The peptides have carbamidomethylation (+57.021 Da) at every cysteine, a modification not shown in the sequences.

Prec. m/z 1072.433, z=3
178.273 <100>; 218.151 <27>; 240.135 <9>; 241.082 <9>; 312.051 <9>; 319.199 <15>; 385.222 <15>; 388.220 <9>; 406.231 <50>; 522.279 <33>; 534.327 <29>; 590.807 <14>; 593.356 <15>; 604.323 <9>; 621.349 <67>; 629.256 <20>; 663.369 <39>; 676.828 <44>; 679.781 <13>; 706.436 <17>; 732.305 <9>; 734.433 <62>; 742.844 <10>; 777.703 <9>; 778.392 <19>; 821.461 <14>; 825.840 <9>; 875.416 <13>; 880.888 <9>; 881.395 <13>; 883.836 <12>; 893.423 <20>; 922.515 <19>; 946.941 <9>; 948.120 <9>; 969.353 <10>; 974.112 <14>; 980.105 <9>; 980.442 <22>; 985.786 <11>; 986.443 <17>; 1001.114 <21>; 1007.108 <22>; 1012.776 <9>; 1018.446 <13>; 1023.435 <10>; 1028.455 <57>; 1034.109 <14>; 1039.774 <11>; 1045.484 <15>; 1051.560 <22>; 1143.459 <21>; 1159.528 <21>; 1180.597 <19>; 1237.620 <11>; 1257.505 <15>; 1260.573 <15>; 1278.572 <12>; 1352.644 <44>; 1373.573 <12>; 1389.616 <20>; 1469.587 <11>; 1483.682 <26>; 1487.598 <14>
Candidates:
1. KQQHVISTEEGDMM(ox)ETNS(ph)T(ph)DDEKSTAK	very likely, 85%
2. KQQHVISTEEGDM(ox)METNS(ph)T(ph)DDEKSTAK	long shot, 10%
Localization is not certain.
PTMs: oxidation on M14, phosphorylation on S18 and phosphorylation on T19
Chemical formula: C121H201N35O59P2S2
Theoretical neutral mass: 3214.2721 Da
Bond coverage: 18 of 26
Residues whose order the peaks leave open: K1-Q3, M14-T19, A26-K27
Peak assignments, assuming the first: 621.349 b5; 734.433 b6; 406.231 y4; 676.828 b12²⁺; 1352.644 b12; 663.369 y6; 522.279 b4; 534.327 y5; 218.151 y2; 1483.682 b13; 1051.560 b9; 1143.459 y10-H3PO4; 629.256 y11-H3PO4²⁺; 893.423 y8; 778.392 y7; 922.515 b8; 1180.597 b10; 706.436 a6; 1257.505 y11-H3PO4; 593.356 a5; 319.199 y3; 385.222 b3; 1487.598 y13-H3PO4; 821.461 b7; 590.807 b10²⁺; 679.781 y12-H3PO4²⁺; 875.416 y8-H2O; 1039.774 prec-H3PO4³⁺; 1237.620 b11; 969.353 y17-H3PO4²⁺; 240.135 b2-NH3; 604.323 b5-NH3; 388.220 y4-H2O

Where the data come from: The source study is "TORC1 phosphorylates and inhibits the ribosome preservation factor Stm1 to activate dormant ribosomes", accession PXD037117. Species listed for the study: Saccharomyces cerevisiae and Homo sapiens. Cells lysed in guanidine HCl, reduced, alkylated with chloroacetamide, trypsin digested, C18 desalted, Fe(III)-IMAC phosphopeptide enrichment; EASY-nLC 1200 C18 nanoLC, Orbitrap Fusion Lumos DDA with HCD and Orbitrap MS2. Recorded for this sample: extract: phosphopeptides (Fe(III)-IMAC enrichment). Mass spectrometer used: Orbitrap Fusion Lumos.